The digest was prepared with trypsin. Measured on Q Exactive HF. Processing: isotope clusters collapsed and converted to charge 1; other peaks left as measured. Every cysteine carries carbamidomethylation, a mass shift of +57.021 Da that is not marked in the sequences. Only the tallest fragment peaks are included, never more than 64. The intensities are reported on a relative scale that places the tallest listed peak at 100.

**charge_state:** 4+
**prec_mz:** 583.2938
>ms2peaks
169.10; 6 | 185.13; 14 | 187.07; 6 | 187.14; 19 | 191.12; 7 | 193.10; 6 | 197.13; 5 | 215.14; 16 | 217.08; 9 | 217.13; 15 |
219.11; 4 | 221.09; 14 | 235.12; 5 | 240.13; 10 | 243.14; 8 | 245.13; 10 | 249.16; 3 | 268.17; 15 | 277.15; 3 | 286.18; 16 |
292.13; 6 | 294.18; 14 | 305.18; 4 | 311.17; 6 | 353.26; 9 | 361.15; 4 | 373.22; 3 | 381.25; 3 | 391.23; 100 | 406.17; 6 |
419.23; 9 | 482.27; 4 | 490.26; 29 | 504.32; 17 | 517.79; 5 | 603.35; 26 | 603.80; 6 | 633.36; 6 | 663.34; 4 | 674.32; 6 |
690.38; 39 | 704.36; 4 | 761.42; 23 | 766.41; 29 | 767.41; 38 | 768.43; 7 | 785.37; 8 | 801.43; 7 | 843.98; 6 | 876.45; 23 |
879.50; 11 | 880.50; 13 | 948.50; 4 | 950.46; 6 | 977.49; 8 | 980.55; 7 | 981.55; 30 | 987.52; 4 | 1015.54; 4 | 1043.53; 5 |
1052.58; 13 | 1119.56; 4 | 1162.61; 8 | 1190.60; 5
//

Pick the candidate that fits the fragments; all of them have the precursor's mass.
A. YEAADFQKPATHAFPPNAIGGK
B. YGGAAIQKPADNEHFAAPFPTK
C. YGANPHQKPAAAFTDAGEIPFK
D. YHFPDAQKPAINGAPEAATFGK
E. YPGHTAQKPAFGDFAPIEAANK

C = YGANPHQKPAAAFTDAGEIPFK.

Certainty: 99%
Identified fragments: 193.10: a(2), 221.09: b(2), 240.13: internal PAA, 277.15: y(2)-NH3, 292.13: b(3), 294.18: y(2), 311.17: internal PAAA, 373.22: y(3)-H2O, 391.23: y(3), 406.17: b(4), 504.32: y(4), 603.80: b(12)²⁺, 633.36: y(5), 690.38: y(6), 761.42: y(7), 785.37: b(15)²⁺, 876.45: y(8), 977.49: y(9)